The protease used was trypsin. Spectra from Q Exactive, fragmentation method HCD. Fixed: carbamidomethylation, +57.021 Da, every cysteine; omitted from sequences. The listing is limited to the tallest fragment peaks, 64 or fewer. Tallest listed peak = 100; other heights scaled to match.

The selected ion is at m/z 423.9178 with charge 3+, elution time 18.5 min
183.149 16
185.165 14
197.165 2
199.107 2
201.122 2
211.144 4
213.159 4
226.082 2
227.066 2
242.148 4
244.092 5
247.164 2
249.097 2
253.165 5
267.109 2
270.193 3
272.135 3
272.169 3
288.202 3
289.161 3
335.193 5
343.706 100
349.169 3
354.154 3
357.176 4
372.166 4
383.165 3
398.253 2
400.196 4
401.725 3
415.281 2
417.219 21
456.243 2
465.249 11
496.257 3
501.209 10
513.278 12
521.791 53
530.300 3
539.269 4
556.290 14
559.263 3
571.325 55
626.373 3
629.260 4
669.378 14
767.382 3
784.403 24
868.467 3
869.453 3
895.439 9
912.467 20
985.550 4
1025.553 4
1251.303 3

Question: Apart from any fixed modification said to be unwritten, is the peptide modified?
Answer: No, none.

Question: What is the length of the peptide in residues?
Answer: It has 10 residues.

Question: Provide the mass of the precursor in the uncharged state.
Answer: Result 1268.732 Da; calc: (m/z − 1.00728) × 3.

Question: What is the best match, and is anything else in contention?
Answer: KVLQDLRQNR [99%]

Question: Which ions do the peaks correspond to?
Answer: 289.161 (y2 +NR), 417.219 (y3 +Q), 343.706 (y5++ +LR), 465.249 (y7++ +QD), 521.791 (y8++ +L), 571.325 (y9++ +V), 272.135 (y2-NH3), 400.196 (y3-NH3), 556.290 (y4-NH3), 669.378 (y5-NH3), 335.193 (y5-NH3++), 784.403 (y6-NH3), 912.467 (y7-NH3), 456.243 (y7-H2O++), 1025.553 (y8-NH3), 513.278 (y8-NH3++), 211.144 (b2-NH3), 185.165 (internal-VL-CO), 213.159 (internal-VL), 242.148 (internal-LQ), 244.092 (internal-QD), 270.193 (internal-LR), 357.176 (internal-LQD), 398.253 (internal-LRQ)

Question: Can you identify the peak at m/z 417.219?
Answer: The peak at m/z 417.219 is assigned to y3, which represents the last 3 residues (QNR), charge 1+.

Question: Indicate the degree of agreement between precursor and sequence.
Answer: Referenced to the computed m/z of 423.9177, the error is +0.2 ppm.

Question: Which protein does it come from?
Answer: Paraflagellar rod protein 1D (LMXM_08_29_1750, E9ALP8), residues 111 to 120; number of other genes with the same peptide: 1.

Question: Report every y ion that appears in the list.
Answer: y2, y3, y5, y7, y8 and y9.